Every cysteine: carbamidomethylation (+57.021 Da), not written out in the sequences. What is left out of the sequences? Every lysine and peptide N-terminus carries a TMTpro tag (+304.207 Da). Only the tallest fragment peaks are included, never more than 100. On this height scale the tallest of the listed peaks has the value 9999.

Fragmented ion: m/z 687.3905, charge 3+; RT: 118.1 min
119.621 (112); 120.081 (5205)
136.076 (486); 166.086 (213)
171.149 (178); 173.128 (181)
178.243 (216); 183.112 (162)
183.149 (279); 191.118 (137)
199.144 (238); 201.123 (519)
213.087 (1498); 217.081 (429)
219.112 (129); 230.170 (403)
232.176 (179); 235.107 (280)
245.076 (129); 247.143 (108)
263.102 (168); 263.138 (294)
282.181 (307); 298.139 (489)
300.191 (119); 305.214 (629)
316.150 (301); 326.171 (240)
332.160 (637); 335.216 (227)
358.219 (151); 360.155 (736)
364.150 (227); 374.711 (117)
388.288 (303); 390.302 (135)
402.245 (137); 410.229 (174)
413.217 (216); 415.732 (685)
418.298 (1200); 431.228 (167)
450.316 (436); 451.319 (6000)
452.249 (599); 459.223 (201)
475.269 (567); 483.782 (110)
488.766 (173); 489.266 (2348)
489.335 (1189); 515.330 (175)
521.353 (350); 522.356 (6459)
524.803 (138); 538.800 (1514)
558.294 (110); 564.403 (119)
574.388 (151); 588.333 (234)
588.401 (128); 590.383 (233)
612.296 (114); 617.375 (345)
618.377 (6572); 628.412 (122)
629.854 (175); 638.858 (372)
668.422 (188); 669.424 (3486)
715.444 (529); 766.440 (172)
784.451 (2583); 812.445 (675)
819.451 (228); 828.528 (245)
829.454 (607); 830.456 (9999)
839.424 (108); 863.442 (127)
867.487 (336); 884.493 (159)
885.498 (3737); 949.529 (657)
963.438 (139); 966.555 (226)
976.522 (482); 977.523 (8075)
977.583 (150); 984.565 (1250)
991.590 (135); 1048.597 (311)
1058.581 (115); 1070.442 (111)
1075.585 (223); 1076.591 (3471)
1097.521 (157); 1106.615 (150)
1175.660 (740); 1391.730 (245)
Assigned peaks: 451.319 = y1, 522.356 = y2, 669.424 = y3, 335.216 = y3^2+, 784.451 = y4, 885.498 = y5, 984.565 = y6, 418.298 = b1, 489.335 = b2, 618.377 = b3, 830.456 = b5, 977.523 = b6, 1076.591 = b7, 1175.660 = b8, 1391.730 = b10, 766.440 = y4-18, 867.487 = y5-18, 966.555 = y6-18, 483.782 = y6-18^2+, 812.445 = b5-18, 1058.581 = b7-18, 390.302 = a1, 590.383 = a3, 949.529 = a6, 1048.597 = a7, 171.149 = VV-28 internal, 173.128 = VT-28 internal, 183.112 = VT-18 internal, 191.118 = FA-28 internal, 199.144 = VV internal, 201.123 = VT internal, 213.087 = PD internal, 217.081 = TD internal, 219.112 = FA internal, 235.107 = DF-28 internal, 247.143 = FV internal, 263.102 = DF internal, 282.181 = VVT-18 internal, 298.139 = AEP internal, 300.191 = VVT internal, 316.150 = VTD internal, 360.155 = PDF internal, 364.150 = TDF internal, 459.223 = PDFV internal, 558.294 = PDFVV internal, 120.081 = Imm-F, 305.214 = cleaved tag
Interpretation: LAEPDFVVTDFAK
Confidence in the match: high
Modified residues: only the fixed ones
Elemental formula: C84[13C]14H152N16[15N]4O27
Calculated mass: 2059.1487 Da
Precursor mass error: +0.5 ppm
Share of listed intensity explained: 81%
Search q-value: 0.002
Species: Homo sapiens
Termini: one end was not made by the enzyme

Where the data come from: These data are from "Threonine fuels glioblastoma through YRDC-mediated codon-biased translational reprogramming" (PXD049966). The sample material stems from Homo sapiens. The sample: strain: GSC456; material: glioblastoma stem cells; health: glioblastoma; fraction: 04. The proteins had been digested by trypsin. Spectra from Orbitrap Fusion Lumos, fragmentation method HCD.